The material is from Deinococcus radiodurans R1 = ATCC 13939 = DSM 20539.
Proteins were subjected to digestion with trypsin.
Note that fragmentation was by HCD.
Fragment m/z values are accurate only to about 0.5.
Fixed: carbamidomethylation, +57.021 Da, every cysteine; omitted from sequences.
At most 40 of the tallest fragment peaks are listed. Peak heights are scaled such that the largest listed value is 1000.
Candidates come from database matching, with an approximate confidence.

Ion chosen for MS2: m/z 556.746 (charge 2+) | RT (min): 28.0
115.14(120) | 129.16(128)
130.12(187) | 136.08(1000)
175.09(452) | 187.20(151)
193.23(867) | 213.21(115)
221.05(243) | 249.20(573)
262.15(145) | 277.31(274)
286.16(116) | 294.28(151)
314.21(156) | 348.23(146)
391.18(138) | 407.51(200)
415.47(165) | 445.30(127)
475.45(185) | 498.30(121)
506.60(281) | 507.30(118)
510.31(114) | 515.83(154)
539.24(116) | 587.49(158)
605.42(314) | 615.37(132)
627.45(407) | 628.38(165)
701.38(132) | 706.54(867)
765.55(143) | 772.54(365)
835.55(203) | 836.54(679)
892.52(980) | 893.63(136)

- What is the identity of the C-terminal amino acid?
  Arginine, symbol R.

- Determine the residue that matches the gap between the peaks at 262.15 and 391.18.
  The observed gap, 129.03, agrees with the residue mass of glutamate (E), 129.04.

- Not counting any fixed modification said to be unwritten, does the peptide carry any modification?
  No, none.

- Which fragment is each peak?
  immonium Y 136.08
y1 175.09
a2 193.23
b2 221.05
y2 262.15
y3 391.18
b4 407.51
y4 506.60
y5-H2O 587.49
y5 605.42
y6 706.54
y7 835.55
y8 892.52
y8 13C 893.63

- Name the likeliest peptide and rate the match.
  GYGETVDESR
How sure: 99%

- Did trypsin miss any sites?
  No.

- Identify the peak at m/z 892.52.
  The ion at m/z 892.52 is y8, corresponding to the last 8 residues (GETVDESR), charge 1+.